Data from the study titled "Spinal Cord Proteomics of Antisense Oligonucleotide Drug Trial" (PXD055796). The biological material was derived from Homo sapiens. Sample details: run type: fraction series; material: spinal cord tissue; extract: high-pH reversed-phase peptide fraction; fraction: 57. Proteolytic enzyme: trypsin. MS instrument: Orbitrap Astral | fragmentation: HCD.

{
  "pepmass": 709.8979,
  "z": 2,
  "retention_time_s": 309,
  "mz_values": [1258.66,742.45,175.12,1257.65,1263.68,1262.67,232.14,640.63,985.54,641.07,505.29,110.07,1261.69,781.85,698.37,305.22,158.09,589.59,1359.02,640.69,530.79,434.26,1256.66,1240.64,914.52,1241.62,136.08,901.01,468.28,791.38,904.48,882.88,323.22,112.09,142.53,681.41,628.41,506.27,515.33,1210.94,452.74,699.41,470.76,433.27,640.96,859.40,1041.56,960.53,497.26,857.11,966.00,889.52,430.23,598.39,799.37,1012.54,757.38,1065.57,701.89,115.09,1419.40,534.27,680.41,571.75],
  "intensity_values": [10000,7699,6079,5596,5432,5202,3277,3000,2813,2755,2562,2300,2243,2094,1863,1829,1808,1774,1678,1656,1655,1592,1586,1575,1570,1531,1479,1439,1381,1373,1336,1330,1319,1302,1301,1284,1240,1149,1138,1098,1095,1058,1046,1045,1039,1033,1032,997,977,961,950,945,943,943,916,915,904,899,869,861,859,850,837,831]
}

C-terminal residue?
Residue: arginine (R).

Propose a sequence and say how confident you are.
1. (+304.21)-EAGDNLGALVR [0.99]

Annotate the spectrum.
742.45: y7
175.12: y1
985.54: y10
505.29: b2
158.09: y1-NH3
434.26: b1
914.52: y9
791.38: b5
904.48: b6
112.09: imm(R-NH3)
628.41: y6
515.33: y5

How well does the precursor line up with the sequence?
From the calculated m/z, 709.8998, an error of -2.6 ppm follows.

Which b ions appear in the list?
b1, b2, b5 and b6.